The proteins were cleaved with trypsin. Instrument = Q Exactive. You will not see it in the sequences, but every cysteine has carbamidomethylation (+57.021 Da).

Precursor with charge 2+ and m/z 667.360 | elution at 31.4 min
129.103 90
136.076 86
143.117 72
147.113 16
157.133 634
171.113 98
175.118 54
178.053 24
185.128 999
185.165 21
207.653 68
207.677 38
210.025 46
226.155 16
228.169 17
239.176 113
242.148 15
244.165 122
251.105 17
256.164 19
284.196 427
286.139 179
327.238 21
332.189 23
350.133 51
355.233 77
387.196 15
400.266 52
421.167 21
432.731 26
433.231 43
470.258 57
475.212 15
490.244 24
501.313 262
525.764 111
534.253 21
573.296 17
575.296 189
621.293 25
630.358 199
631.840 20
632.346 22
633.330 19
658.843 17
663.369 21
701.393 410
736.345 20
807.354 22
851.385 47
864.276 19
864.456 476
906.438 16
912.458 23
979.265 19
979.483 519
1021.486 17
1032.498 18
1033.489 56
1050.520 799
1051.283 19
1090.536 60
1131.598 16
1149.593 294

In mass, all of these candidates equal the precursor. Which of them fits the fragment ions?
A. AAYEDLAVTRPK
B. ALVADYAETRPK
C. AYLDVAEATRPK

Best fit: B

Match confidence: 99%
Marked peaks:
ion	m/z
y1	147.113
y2	244.165
y3	400.266
y4	501.313
y5	630.358
y6	701.393
y7	864.456
y7^2+	432.731
y8	979.483
y8^2+	490.244
y9	1050.520
y9^2+	525.764
y10	1149.593
y10^2+	575.296
y11^2+	631.840
b2	185.128
b3	284.196
b4	355.233
b5	470.258
y1-H2O	129.103
y2-H2O	226.155
y9-NH3	1033.489
a2	157.133
a4	327.238
precursor-NH3^2+	658.843
internal-VA-CO	143.117
internal-VA	171.113
internal-VAD	286.139
internal-ADY	350.133
internal-ETR	387.196
Imm-Y	136.076
y11^2+ iso1	632.346